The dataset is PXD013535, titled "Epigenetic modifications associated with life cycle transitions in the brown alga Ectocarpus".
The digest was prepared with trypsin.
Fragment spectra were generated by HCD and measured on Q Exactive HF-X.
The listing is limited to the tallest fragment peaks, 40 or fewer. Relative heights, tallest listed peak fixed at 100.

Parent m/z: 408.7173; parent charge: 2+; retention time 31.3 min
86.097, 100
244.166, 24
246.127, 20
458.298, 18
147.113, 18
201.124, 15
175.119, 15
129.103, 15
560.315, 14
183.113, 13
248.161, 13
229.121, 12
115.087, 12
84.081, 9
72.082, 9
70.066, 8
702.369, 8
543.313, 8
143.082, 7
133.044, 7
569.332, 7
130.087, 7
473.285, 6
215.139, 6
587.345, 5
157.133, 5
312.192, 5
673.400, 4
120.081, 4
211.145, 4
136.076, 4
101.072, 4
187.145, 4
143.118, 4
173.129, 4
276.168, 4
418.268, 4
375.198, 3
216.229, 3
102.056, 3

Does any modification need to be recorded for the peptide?
The answer is yes: carbamidomethylation on C1.

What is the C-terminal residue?
Lysine, K.

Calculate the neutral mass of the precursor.
The expression (m/z − 1.00728) × 2 evaluates to 815.420 Da.

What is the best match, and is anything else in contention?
{"C[+57.0215]LAEVPK": "98%"}

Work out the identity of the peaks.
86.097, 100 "L/I immonium"
244.166, 24 "y_2"
246.127, 20 "a_2"
458.298, 18 "?"
147.113, 18 "y_1"
201.124, 15 "?"
175.119, 15 "?"
129.103, 15 "y_1-H2O"
560.315, 14 "?"
183.113, 13 "?"
248.161, 13 "?"
229.121, 12 "?"
115.087, 12 "?"
84.081, 9 "K-NH3 immonium"
72.082, 9 "V immonium"
70.066, 8 "P immonium"
702.369, 8 "?"
543.313, 8 "y_5"
143.082, 7 "?"
133.044, 7 "a_1"
569.332, 7 "?"
130.087, 7 "y_1-NH3"
473.285, 6 "?"
215.139, 6 "?"
587.345, 5 "?"
157.133, 5 "?"
312.192, 5 "?"
673.400, 4 "?"
120.081, 4 "?"
211.145, 4 "?"
136.076, 4 "?"
101.072, 4 "?"
187.145, 4 "?"
143.118, 4 "?"
173.129, 4 "?"
276.168, 4 "?"
418.268, 4 "?"
375.198, 3 "?"
216.229, 3 "?"
102.056, 3 "E immonium"

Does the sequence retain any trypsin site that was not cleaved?
The peptide contains none.

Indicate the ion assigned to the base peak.
m/z 86.097: L/I immonium, the immonium ion of leucine or isoleucine.

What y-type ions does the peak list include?
y1, y2 and y5.